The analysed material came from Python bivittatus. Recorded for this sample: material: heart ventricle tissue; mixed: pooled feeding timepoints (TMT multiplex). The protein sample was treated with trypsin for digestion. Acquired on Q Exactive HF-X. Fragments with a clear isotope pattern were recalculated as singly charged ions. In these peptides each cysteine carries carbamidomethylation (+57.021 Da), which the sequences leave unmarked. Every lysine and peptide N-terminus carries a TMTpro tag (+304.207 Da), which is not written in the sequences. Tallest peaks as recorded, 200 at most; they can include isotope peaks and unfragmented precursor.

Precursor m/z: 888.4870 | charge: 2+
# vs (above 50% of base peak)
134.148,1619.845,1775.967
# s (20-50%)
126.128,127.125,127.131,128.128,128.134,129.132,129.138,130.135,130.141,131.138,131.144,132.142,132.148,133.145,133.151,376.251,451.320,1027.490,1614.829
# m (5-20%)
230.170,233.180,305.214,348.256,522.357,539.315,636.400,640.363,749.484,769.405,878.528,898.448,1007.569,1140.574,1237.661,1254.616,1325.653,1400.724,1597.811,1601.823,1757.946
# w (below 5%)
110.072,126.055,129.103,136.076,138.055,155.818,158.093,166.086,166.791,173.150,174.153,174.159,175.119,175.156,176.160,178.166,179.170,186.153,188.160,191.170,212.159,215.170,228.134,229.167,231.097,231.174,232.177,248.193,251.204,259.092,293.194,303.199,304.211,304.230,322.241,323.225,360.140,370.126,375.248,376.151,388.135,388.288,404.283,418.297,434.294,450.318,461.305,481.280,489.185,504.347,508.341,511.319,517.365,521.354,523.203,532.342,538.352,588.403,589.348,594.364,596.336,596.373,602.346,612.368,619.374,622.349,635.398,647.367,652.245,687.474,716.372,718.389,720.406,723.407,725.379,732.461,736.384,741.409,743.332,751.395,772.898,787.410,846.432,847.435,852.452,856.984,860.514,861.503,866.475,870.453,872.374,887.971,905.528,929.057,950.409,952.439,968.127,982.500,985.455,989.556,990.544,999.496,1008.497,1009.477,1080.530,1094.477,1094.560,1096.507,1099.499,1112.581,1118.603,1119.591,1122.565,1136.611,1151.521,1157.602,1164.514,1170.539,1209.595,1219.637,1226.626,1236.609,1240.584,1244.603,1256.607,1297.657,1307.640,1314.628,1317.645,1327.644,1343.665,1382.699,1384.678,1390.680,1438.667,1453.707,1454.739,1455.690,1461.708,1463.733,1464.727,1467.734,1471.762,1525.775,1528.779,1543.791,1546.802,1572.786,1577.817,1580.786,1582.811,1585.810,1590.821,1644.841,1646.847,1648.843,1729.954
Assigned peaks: 451.320 (y1); 522.357 (y2); 636.400 (y3); 749.484 (y4); 878.528 (y5); 1007.569 (y6); 1136.611 (y7); 1237.661 (y8); 1400.724 (y9); 376.251 (b1); 539.315 (b2); 640.363 (b3); 769.405 (b4); 898.448 (b5); 1027.490 (b6); 1140.574 (b7); 1254.616 (b8); 1325.653 (b9); 434.294 (y1-NH3); 504.347 (y2-H2O); 619.374 (y3-NH3); 732.461 (y4-NH3); 860.514 (y5-H2O); 861.503 (y5-NH3); 989.556 (y6-H2O); 990.544 (y6-NH3); 1118.603 (y7-H2O); 1119.591 (y7-NH3); 622.349 (b3-H2O); 751.395 (b4-H2O); 1009.477 (b6-H2O); 1122.565 (b7-H2O); 1236.609 (b8-H2O); 1307.640 (b9-H2O); 348.256 (a1); 511.319 (a2); 612.368 (a3); 741.409 (a4); 870.453 (a5); 999.496 (a6); 1112.581 (a7); 1226.626 (a8); 1297.657 (a9); 1775.967 (precursor); 228.134 (int(LN)); 231.097 (int(TE)); 259.092 (int(EE)); 360.140 (int(TEE)); 370.126 (int(EEE-H2O)); 388.135 (int(EEE)); 489.185 (int(TEEE)); 523.203 (int(YTEE)); 136.076 (imm Y); 305.214 (whole tag); 126.128 (tag reporter); 127.125 (tag reporter); 127.131 (tag reporter); 128.128 (tag reporter); 128.134 (tag reporter); 129.132 (tag reporter); 129.138 (tag reporter); 130.135 (tag reporter); 130.141 (tag reporter); 131.138 (tag reporter); 131.144 (tag reporter); 132.142 (tag reporter); 132.148 (tag reporter); 133.145 (tag reporter); 133.151 (tag reporter); 134.148 (tag reporter)
Candidate: AYTEEELNAK, 0.99
Chemical formula: C66[13C]14H128N14[15N]4O26; Calculated mass: 1774.9598 Da; Precursor error: -0.2 ppm; Intensity explained: 82%; Bonds covered: 9 of 9; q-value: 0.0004; Protein: F-actin-monooxygenase MICAL3 isoform X1 (LOC103064154, A0A9F2WFA3); Species: Python bivittatus; Neutral mass: 1774.959 Da